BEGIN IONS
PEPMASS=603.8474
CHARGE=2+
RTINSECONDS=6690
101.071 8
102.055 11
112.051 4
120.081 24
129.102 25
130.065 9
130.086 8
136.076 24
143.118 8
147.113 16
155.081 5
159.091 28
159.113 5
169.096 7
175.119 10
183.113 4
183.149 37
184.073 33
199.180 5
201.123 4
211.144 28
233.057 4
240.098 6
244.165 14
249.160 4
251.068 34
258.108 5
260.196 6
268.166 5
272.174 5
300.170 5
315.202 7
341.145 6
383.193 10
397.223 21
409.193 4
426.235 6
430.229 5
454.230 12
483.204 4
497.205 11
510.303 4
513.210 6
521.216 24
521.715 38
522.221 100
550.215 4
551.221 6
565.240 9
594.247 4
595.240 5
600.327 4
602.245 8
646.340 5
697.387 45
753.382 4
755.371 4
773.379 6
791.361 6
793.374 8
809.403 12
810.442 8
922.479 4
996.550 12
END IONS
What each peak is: y1 at 147.113, y2 at 244.165, y3 at 315.202, y4 at 430.229, y7 at 697.387, y9 at 996.550, b2 at 211.144, b3 at 397.223, b4 at 510.303, y1-18 at 129.102, y1-17 at 130.086, a2 at 183.149, internal LPG at 268.166, internal PGID at 383.193, internal PGIDA at 454.230, imm W at 159.091
Sequences that fit:
#1 PLWLPGIDAPK: almost certain
Chemical formula: C59H91N13O14 | Theoretical neutral mass: 1205.6808 Da | Precursor mass error: -0.5 ppm | Backbone bonds with an ion: 7 of 10 | Protein: Chlorophyll a-b binding protein, chloroplastic (D9Q98_008434, A0A9D4TGQ1) | Position in protein: 35-45

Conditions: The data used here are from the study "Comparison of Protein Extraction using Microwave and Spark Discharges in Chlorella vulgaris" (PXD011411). Species of origin: Chlorella vulgaris. The study compares protein extraction from the green alga Chlorella vulgaris by classical microwave treatment and by a self-developed spark discharge (plasma), and looks at protein modifications to judge which method is gentler. Proteins were recovered from the supernatant and the pellet, processed either directly after treatment or after 2 h incubation on ice. The sample: material: whole cells; treatment: spark discharge; extract: pellet; time: directly processed. Protease for the digest: trypsin. Mass spectrometer: Q Exactive. Fragmentation method: HCD.